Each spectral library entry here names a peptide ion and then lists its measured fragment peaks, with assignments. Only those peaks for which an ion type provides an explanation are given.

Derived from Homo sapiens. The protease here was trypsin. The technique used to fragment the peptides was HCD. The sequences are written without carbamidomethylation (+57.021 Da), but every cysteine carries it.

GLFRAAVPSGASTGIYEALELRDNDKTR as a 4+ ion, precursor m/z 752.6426
224.1028 13 int(PSG-H2O)
242.1130 7 int(PSG)
313.1507 10 int(PSGA)
404.2596 29 y3
406.7419 4 b8^2+
509.2774 9 y8^2+
514.2859 6 b11^2+
588.3594 7 a6
616.3607 22 b6
630.3434 9 y10^2+
633.3310 14 y5
665.8550 21 y11^2+
687.4296 37 a7
715.4232 100 b7
730.3776 22 y12^2+
803.4011 6 y13-NH3^2+
811.9077 72 y13^2+
868.4517 19 y14^2+
888.4576 7 y15-NH3^2+
896.9596 65 y15^2+
899.5052 7 b9
938.4852 6 y16-H2O^2+
947.4830 32 y16^2+
956.5309 18 b10
982.4965 6 y17-NH3^2+
991.0019 36 y17^2+
1026.5223 8 y18^2+
1027.5582 17 b11
1046.5236 7 y19-NH3^2+
1055.0264 22 y19^2+
1089.5486 8 y20-H2O^2+
1090.0312 8 y20-NH3^2+
1096.5804 6 b12-H2O
1098.5482 28 y20^2+
1138.5624 3 y21-NH3^2+
1147.0675 10 y21^2+
1147.5729 16 y21^2+ 13C
1272.6582 5 b14
Reliability: 99%

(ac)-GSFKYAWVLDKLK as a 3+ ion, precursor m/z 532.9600
120.0810 51 immonium F
129.1024 79 y1-H2O
130.0863 14 y1-NH3
136.0758 41 immonium Y
147.1127 18 y1
159.0917 100 immonium W
242.1864 5 y2-H2O
244.1290 17 int(DK)
260.1967 13 y2
357.2150 14 int(LDK)
388.2912 15 y3
434.2379 11 a4
462.2345 41 b4
470.2966 18 int(LDKL)
503.3182 18 y4
597.3035 12 a5
616.4024 36 y5
625.2970 39 b5
668.3394 16 a6
696.3343 83 b6
715.4719 12 y6
854.4176 14 a7
882.4133 23 b7
981.4839 5 b8
Reliability: 90%

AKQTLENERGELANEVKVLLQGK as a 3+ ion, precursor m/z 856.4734
183.1131 18 b2-NH3
186.1243 19 y2-H2O
200.1389 100 b2
204.1342 55 y2
244.0934 27 int(EN)
310.1881 17 b3-H2O
314.1821 20 y3-H2O
315.1648 32 y3-NH3
328.1965 50 b3
332.1941 27 y3
445.2765 44 y4
558.3601 43 y5
657.4280 34 y6
785.5216 33 y7
842.4327 34 b15^2+
850.8083 20 parent-NH3^3+
949.0294 17 y17^2+
1005.5380 27 b18^2+
1013.5541 36 y18^2+
1053.5468 17 b9-NH3
1070.0931 35 y19^2+
1112.1172 28 y20-NH3^2+
1120.6102 89 y20^2+
1175.6406 27 y21-H2O^2+
1176.1333 58 y21-NH3^2+
1184.6475 80 y21^2+
1198.6979 21 y11
Reliability: 99%

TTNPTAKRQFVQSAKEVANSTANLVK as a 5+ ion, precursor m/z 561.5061
200.1387 16 int(AK)
203.1021 41 b2
212.1023 7 int(NP)
216.0975 17 int(TN)
228.1335 18 int(VQ)
246.1806 41 y2
287.1346 12 int(QSA)
299.1345 12 b3-H2O
299.1703 39 int(ANL)
327.2017 8 int(NLV)
359.2645 17 y3
400.2161 11 int(TANL)
428.2502 9 int(AKEV)
456.2825 10 y4-NH3
473.3079 38 y4
544.3445 100 y5
622.8427 7 b11^2+
645.3935 41 y6
732.4232 31 y7
757.3957 8 b14-NH3^2+
765.9049 16 b14^2+
846.4637 16 y8
885.4678 7 b16-H2O^2+
894.4731 9 b16^2+
900.4764 10 y9-NH3
917.5035 11 y9
1016.5695 7 y10
Reliability: 99%

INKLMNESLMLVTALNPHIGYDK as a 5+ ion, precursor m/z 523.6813
102.0552 16 immonium E
104.0529 75 immonium M
129.1021 38 y1-H2O
130.0861 14 y1-NH3
136.0751 18 immonium Y
145.0964 47 int(TA-CO)
147.1122 28 y1
157.1329 8 int(AL-CO)
173.0917 57 int(TA)
173.1282 21 int(SL-CO)
183.1116 20 int(SL-H2O)
185.1278 13 int(AL)
200.1392 12 a2
201.1225 17 int(SL)
211.1077 6 b2-NH3
217.1359 24 int(LM-CO)
228.1340 30 b2
235.1167 19 int(PH)
244.0903 6 int(NE)
245.1291 8 int(LM)
251.1483 6 int(HI)
262.1399 7 y2
286.1747 14 int(TAL)
366.6855 17 y6^2+
415.2113 37 y7^2+
456.7302 15 b8-H2O^2+
465.7379 8 b8^2+
469.3094 5 b4
472.2329 18 y8^2+
482.2214 28 y4
528.7748 20 y9^2+
564.2953 15 y10^2+
595.3061 30 y5
600.3505 7 b5
614.8177 35 y11^2+
683.3089 13 int(PHIGYD)
712.3852 6 y13-NH3^2+
732.3674 24 y6
829.4152 100 y7
912.4589 6 b8-H2O
930.4593 17 b8
943.4608 27 y8
1025.5450 6 b9-H2O
1043.5518 24 b9
Reliability: 99%

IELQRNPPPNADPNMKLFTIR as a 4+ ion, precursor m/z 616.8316
175.1187 49 y1
184.1076 12 int(NP-CO)
212.1023 48 int(NP)
213.0863 19 int(DP)
215.1387 66 a2
243.1333 44 b2
283.1391 12 int(PNA)
377.7134 18 b6^2+
389.2522 15 y3
398.1660 28 int(PNAD)
495.2164 26 int(PPNAD)
512.2939 36 int(LQRN)
536.3195 30 y4
560.3197 90 y9^2+
640.3818 14 b5
649.4027 48 y5
710.3722 11 y12^2+
726.4213 14 a6
731.3875 22 int(PNMKLF)
754.4195 100 b6
758.9005 29 y13^2+
777.4962 38 y6
807.4272 44 y14^2+
908.5366 25 y7
1022.5794 13 y8
1119.6335 93 y9
1234.6534 18 y10
Reliability: 99%